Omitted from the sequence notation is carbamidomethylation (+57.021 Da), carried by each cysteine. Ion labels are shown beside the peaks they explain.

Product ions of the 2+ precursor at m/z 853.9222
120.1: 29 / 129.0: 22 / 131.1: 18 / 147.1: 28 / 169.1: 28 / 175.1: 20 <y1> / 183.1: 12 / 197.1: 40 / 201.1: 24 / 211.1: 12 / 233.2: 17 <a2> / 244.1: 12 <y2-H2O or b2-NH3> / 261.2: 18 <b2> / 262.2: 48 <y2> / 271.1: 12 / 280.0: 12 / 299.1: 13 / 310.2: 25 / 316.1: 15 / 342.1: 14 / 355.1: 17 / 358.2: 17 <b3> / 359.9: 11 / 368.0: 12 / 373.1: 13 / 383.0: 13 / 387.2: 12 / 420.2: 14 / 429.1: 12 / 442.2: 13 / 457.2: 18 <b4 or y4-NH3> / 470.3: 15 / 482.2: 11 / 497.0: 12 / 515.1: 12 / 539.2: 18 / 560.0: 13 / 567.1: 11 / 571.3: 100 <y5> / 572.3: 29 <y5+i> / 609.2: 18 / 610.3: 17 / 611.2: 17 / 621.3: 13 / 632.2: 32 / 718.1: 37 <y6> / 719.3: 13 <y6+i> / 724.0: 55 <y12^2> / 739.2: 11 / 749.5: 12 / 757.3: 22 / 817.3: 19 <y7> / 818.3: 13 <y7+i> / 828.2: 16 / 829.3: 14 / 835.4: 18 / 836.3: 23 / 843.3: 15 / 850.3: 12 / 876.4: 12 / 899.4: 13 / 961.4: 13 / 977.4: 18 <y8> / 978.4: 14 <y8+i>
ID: FLPVLCCVFPPDSR (near certain)
Modified residues: only the fixed ones | Molecular formula: C78H119N19O20S2 | Mass error: -1.3 ppm | Share of listed intensity explained: 36% | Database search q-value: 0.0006 | Taxon: Mus musculus | Precursor neutral mass: 1705.830 Da | Residues whose order the peaks leave open: F1-L2, V4-C6, P10-D12

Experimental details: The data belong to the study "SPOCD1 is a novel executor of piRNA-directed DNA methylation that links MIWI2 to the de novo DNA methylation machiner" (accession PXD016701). Organism of origin: Mus musculus. Proteolysis was carried out with trypsin. The instrument was Orbitrap Fusion Lumos, and the fragmentation method was HCD. The fragment scans are low resolution (about ±0.5 m/z).